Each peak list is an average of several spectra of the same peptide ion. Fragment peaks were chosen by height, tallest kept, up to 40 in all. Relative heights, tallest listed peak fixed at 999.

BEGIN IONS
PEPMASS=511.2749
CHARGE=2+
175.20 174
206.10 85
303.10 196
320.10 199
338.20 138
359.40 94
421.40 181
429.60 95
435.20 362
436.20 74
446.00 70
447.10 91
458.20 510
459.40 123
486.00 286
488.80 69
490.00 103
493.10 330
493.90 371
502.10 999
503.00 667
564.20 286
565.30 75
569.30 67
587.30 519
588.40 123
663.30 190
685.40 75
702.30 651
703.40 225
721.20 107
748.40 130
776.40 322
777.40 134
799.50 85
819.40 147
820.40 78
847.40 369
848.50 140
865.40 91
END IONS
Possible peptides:
#1 YRDEVIAR: firm
Formula: C44H72N14O14 | Calculated monoisotopic mass: 1020.5352 Da | Bonds covered: 6 of 7 | From protein: Eukaryotic translation initiation factor 3 subunit B (SPAC25G10.08, Q10425) | Residues: 678-685 | Species: Schizosaccharomyces pombe | Order not fixed by the main ion series: Y1-R2
Matched peaks: 502.10: precursor-H2O(2+), 702.30: y6, 587.30: y5, 458.20: y4, 847.40: b7, 435.20: b3, 776.40: b6, 564.20: b4, 703.40: y6 M+1, 320.10: b2, 303.10: b2-NH3, 663.30: b5, 175.20: y1, 819.40: a7, 848.50: b7 M+1, 777.40: b6 M+1, 748.40: a6, 588.40: y5 M+1, 459.40: y4 M+1, 685.40: y6-NH3, 565.30: b4 M+1, 436.20: b3 M+1, 569.30: y5-H2O

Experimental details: The sample under study is from Schizosaccharomyces pombe. The technique used to fragment the peptides was CID. Fragments were measured at unit resolution, so match them within 0.5 m/z.